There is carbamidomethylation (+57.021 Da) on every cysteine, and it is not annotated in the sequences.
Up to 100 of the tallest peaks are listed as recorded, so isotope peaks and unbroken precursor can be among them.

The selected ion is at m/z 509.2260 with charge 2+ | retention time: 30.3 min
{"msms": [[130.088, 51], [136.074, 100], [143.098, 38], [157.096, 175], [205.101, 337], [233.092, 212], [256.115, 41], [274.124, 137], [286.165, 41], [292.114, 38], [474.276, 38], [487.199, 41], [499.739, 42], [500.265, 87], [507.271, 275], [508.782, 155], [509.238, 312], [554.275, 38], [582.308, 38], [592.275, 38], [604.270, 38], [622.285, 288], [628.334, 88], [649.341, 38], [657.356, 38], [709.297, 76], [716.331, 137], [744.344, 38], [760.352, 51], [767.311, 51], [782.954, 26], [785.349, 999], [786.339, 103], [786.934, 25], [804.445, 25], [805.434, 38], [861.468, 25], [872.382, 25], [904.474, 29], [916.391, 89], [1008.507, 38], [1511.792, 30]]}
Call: TMYDGFQR (confidence 0.99)
Modified residues: none
Calculated monoisotopic mass: 1016.4386 Da
Bond coverage: 4 of 7
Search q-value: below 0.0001
From protein: Long-chain-fatty-acid--CoA ligase 1 (Acsl1, P41216)
Location: 92-99
Protein's organism: Mus musculus
Order taken from the database: G5-R8
Peak annotations: 507.271 (y(4)); 622.285 (y(5)); 785.349 (y(6)); 916.391 (y(7)); 233.092 (b(2)); 604.270 (y(5)-H2O); 205.101 (a(2)); 136.074 (Imm-Y)

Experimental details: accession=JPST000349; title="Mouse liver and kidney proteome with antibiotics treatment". Species: Mus musculus. The study asks how dysbiosis (altered gut flora, for example after antibiotic treatment) changes protein levels in mouse liver and kidney, focusing on drug-metabolizing enzymes and transporters relevant to pharmacokinetics. Protease used: trypsin. Measurements were performed with TripleTOF 5600 as the instrument.